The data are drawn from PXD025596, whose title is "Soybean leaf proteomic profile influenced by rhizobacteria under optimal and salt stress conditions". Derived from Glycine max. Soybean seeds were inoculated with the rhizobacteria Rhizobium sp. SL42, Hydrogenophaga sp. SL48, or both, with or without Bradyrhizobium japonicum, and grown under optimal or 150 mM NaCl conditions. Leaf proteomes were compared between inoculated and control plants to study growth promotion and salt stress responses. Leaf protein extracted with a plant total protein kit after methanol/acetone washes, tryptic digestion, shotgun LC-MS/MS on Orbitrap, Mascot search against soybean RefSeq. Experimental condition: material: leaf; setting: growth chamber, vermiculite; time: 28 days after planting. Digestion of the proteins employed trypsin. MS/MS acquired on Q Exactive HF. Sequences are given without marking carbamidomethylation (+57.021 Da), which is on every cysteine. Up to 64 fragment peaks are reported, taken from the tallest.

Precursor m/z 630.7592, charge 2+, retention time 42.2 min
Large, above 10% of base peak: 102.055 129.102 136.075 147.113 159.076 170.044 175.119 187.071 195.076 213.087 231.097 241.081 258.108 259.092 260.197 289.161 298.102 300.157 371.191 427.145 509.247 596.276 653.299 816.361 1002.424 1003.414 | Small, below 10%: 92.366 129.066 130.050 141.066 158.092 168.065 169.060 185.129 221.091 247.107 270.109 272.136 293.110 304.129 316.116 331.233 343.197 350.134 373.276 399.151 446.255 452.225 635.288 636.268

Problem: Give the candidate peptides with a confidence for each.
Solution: EEGEYGSGYGGR
Posterior probability: 99%

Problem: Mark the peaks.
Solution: 102.055 (a1), 136.075 (imm. Y), 158.092 (y1-17), 159.076 (internal EG-28), 169.060 (internal EG-18), 175.119 (y1), 187.071 (internal EG), 221.091 (internal YG), 231.097 (a2), 241.081 (b2-18), 259.092 (b2), 272.136 (y3-17), 289.161 (y3), 293.110 (internal EY), 298.102 (b3-18), 316.116 (b3), 350.134 (internal GEY), 427.145 (b4-18), 452.225 (y4), 509.247 (y5), 596.276 (y6), 635.288 (y7-18), 636.268 (y7-17), 653.299 (y7), 816.361 (y8), 1002.424 (y10)